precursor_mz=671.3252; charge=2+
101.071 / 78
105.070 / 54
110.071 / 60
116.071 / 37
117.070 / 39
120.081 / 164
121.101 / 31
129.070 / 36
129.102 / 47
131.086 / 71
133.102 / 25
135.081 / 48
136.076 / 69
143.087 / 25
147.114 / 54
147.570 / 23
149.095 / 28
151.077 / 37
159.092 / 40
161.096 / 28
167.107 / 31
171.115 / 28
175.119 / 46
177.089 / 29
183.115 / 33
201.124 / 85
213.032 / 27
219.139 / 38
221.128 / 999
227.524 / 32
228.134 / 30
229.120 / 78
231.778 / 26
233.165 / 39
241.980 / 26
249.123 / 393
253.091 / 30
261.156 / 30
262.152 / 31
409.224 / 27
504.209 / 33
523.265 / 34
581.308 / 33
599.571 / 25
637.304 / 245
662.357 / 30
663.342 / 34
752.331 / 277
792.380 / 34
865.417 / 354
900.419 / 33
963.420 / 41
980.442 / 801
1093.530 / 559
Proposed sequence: TFIDLDNNFSR, probability 99%
Modifications: none; Intensity explained: 74%; Backbone bonds with an ion: 9 of 10; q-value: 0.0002; Observed mass: 1340.636 Da
Fragment assignments:
120.081  F immonium
175.119  y1
201.124  internal-ID-CO
221.128  a2
229.120  internal-ID
249.123  b2
262.152  y2
409.224  y3
523.265  y4
637.304  y5
752.331  y6
865.417  y7
963.420  y8-NH3
980.442  y8
1093.530  y9

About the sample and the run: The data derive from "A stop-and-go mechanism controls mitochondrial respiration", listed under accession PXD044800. organism=Saccharomyces cerevisiae. The sample: material: mitochondria. The proteins had been digested by trypsin. Mass spectrometer: Orbitrap Exploris 480.